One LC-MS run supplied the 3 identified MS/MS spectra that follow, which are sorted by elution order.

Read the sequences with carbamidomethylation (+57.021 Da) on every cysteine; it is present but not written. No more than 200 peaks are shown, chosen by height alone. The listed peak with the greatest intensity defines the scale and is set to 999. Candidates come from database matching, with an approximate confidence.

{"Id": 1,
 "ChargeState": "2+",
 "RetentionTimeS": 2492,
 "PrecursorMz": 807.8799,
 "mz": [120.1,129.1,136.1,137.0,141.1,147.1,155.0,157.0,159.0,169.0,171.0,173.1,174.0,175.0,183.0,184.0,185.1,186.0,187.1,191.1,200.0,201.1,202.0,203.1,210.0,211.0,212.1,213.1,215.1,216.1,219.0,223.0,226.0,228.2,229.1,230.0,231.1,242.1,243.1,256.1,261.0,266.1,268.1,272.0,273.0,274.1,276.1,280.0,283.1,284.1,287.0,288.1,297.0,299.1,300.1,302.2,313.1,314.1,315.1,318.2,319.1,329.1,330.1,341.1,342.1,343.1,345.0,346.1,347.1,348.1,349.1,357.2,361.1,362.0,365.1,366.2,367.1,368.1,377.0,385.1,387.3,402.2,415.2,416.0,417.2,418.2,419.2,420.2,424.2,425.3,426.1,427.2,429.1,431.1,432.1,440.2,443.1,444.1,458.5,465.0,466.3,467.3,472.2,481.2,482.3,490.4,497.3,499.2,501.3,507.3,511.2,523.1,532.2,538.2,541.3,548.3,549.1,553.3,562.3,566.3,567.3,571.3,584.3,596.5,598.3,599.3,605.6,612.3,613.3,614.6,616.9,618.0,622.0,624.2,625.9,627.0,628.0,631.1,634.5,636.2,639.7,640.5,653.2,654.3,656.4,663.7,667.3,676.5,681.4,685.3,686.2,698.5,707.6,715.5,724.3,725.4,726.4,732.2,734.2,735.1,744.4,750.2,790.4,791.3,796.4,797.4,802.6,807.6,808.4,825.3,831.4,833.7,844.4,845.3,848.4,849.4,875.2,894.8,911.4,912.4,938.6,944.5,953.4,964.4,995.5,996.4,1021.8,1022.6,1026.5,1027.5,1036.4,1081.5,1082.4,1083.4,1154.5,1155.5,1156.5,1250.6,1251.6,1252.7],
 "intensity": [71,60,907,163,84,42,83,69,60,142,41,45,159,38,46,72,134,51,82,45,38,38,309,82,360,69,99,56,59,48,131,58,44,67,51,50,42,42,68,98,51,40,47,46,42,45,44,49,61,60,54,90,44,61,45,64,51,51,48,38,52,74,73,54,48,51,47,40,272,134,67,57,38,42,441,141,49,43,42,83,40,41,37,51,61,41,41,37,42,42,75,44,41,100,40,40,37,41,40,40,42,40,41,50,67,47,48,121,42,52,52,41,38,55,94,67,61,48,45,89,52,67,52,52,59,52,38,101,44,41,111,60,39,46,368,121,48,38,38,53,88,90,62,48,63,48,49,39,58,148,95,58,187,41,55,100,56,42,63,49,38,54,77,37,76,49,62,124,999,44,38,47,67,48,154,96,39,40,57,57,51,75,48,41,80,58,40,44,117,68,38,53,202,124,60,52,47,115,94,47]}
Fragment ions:
y1 155.0
y2 284.1
y3 385.1
y4 499.2
y5 598.3
y6 685.3
y7 848.4
y8 995.5
y9 1082.4
y11 1250.6
y11++ 625.9
b2 202.0
b3 365.1
y2-H2O 266.1
y4-H2O 481.2
y6-H2O 667.3
y11-H2O++ 616.9
b2-H2O 184.0
b2-NH3 185.1
b3-H2O 347.1
b4-H2O 444.1
b8-H2O 912.4
a2 174.0
immonium F 120.1
immonium Y 136.1
b3 isotope 366.2
y7 isotope 849.4
y8 isotope 996.4
y9 isotope 1083.4
y11 isotope 1251.6
Proposed peptides:
* NSYPASFYSVNTEK[Label:13C(6)15N(2)] | near certain
Modifications: a heavy SILAC label on K14

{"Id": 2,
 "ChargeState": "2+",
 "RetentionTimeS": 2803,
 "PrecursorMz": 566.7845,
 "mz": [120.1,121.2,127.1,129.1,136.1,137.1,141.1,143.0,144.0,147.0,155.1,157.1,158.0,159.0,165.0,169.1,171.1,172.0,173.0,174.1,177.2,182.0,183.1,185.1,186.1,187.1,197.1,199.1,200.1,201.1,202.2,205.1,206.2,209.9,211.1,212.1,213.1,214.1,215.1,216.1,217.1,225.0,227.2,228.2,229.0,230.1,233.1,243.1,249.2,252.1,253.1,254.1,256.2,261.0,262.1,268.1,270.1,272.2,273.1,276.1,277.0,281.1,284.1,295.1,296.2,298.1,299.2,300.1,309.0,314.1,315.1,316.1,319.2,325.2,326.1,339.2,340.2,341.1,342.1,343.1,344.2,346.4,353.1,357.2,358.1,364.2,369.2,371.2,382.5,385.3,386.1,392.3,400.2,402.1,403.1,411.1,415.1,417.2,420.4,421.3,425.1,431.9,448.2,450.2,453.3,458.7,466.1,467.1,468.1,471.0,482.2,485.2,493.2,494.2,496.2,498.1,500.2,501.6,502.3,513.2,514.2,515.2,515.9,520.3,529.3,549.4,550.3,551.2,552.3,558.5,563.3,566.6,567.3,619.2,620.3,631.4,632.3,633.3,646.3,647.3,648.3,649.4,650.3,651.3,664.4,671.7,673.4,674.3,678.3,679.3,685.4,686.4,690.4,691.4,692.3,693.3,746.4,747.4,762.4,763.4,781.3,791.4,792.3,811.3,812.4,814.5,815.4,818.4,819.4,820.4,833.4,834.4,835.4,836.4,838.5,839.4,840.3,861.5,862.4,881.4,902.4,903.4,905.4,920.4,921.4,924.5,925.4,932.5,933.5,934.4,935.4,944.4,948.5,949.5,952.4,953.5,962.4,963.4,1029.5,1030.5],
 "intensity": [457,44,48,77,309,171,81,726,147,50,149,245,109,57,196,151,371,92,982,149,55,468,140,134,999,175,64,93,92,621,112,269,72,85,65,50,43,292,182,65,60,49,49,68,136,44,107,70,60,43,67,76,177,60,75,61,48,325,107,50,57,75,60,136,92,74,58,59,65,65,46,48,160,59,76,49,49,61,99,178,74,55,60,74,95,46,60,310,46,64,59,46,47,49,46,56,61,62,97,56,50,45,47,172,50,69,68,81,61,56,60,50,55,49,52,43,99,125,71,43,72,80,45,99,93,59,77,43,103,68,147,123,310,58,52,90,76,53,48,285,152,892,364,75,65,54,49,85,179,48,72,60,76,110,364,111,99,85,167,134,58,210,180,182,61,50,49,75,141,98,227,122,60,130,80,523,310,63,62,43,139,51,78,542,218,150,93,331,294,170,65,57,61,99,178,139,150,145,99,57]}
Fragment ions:
y1 155.1
y2 256.2
y3 371.2
y4 500.2
y5 647.3
y6 746.4
y7 833.4
y8 962.4
b2 171.1
b3 300.1
b7 762.4
b4-H2O 369.2
a2 143.0
a3 272.2
immonium F 120.1
y5 isotope 648.3
y7 isotope 834.4
Proposed peptides:
* GLESVFEDTK[Label:13C(6)15N(2)] | very likely
Modifications: a heavy SILAC label on K10

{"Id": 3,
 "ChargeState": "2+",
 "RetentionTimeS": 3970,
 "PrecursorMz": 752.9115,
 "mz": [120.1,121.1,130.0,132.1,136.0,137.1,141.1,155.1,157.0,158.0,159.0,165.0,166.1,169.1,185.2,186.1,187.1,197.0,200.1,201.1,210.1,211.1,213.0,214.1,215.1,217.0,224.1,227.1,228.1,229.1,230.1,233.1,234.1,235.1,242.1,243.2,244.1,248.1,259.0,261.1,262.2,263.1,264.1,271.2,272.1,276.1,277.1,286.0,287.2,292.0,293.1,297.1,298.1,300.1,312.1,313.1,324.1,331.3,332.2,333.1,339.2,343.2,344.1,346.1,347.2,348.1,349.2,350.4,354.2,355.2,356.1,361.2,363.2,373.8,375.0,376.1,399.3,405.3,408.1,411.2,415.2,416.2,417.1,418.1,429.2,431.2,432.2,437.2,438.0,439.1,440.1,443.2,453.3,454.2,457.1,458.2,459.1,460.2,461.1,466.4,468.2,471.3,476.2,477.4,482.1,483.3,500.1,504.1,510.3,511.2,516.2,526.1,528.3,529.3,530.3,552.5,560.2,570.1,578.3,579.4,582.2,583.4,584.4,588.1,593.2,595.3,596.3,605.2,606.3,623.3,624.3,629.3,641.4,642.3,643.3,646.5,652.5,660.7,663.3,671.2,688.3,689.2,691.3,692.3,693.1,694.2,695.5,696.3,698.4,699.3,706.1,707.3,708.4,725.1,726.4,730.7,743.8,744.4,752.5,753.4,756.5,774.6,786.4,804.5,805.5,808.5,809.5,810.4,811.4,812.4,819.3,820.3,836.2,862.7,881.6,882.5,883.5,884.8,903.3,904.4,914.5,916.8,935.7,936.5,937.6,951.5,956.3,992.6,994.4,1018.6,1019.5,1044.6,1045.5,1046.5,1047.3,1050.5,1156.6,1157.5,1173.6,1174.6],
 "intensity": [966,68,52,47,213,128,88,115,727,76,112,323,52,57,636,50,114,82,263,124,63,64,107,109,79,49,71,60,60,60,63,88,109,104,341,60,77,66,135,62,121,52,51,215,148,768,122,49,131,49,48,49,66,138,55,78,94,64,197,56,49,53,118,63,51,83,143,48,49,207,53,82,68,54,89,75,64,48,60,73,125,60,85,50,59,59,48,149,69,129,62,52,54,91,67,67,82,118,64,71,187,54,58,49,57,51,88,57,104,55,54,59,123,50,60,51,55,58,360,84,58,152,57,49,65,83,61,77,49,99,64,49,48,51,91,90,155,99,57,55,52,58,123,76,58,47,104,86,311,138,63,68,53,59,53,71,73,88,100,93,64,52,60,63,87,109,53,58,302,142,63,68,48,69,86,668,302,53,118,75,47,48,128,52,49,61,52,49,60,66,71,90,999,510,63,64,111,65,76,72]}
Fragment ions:
y1 155.1
y2 242.1
y3 355.2
y4 468.2
y5 583.4
y6 698.4
y7 811.4
y8 882.5
y9 1045.5
y10 1173.6
b2 185.2
b3 332.2
b4 460.2
b5 623.3
y2-H2O 224.1
y10-NH3 1156.6
b4-NH3 443.2
a2 157.0
a5 595.3
immonium F 120.1
immonium Y 136.0
y3 isotope 356.1
y5 isotope 584.4
y6 isotope 699.3
y7 isotope 812.4
y8 isotope 883.5
y9 isotope 1046.5
y10-NH3 isotope 1157.5
Proposed peptides:
* AIFQYALDDIISK[Label:13C(6)15N(2)] | near certain
Modifications: a heavy SILAC label on K13

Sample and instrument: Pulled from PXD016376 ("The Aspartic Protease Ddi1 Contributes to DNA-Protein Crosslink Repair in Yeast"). This sample is of Saccharomyces cerevisiae origin. The study asks whether the conserved aspartic protease Ddi1 helps repair DNA-protein crosslinks in budding yeast. Chromatin from yeast lacking WSS1 and DDI1, complemented with either wild-type DDI1 or the protease-dead ddi1-D220A and treated with hydroxyurea, was compared by SILAC proteomics. The proteins had been digested by trypsin. The fragmentation method was HCD, and the measurements were made on Orbitrap Fusion. Fragment tolerance: 0.5 m/z.